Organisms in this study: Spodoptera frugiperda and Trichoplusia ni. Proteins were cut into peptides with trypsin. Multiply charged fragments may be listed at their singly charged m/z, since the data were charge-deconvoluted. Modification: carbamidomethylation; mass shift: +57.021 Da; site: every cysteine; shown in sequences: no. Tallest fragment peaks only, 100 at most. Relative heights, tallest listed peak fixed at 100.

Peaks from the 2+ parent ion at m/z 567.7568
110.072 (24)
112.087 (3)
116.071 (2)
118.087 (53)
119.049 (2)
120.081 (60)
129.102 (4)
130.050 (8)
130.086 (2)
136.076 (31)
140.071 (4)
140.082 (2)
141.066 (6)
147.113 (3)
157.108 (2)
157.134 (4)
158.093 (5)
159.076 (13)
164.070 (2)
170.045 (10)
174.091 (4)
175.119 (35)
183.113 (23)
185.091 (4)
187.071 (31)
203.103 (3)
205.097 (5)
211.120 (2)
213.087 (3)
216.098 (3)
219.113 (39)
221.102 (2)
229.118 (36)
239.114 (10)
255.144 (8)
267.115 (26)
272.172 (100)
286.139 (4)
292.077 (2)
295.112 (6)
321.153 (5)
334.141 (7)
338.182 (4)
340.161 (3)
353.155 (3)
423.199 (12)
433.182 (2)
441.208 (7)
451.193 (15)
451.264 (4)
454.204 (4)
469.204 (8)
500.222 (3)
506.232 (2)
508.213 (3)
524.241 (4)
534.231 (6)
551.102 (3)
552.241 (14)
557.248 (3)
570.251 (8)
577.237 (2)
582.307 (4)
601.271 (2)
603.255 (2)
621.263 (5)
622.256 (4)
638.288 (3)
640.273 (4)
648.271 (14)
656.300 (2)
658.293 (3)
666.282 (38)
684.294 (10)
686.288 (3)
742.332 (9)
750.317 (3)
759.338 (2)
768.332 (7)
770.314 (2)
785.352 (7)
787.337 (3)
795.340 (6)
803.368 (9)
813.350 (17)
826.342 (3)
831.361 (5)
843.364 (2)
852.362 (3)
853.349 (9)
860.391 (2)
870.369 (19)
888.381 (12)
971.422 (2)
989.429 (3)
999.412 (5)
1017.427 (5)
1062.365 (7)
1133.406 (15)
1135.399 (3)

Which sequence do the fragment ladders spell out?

The neutral mass of the precursor (m/z 567.7568, 2+) is 1133.499 Da.

b series, read from the N-terminus, beginning at a proton (1.007):
b? 469.204: +468.197 = a stretch that the mass alone does not identify
b? 570.251: +101.047 = T
b? 684.294: +114.043 = N
b? 831.361: +147.067 = F
b? 888.381: +57.020 = G
b? 1017.427: +129.046 = E
End of the b ladder to MH+ - H2O: 99.07 = V

Sequence with mass gaps: (468.197 Da)TNFGEV.

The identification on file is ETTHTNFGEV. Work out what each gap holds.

468.197: ETTH, 468.197 by calculation
Calculated mass 1133.499 Da; observed 1133.499 Da.

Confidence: 0.99
Fragment assignments: immonium H = 110.072, y1 = 118.087, immonium F = 120.081, a2 = 203.103, b2-H2O = 213.087, y2-H2O = 229.118, y3-H2O = 286.139, b6-NH3^2 = 334.141, int(TTH) = 340.161, int(HTN) = 353.155, a4 = 441.208, b4-H2O = 451.193, int(THTN) = 454.204, b4 = 469.204, int(HTNF) = 500.222, b5-H2O = 552.241, b5 = 570.251, a6 = 656.300, b6-H2O = 666.282, b6 = 684.294, y7-H2O = 785.352, y7 = 803.368, b7-H2O = 813.350, b7 = 831.361, a8 = 860.391, b8-H2O = 870.369, b8 = 888.381, a9 = 989.429, b9-H2O = 999.412, b9 = 1017.427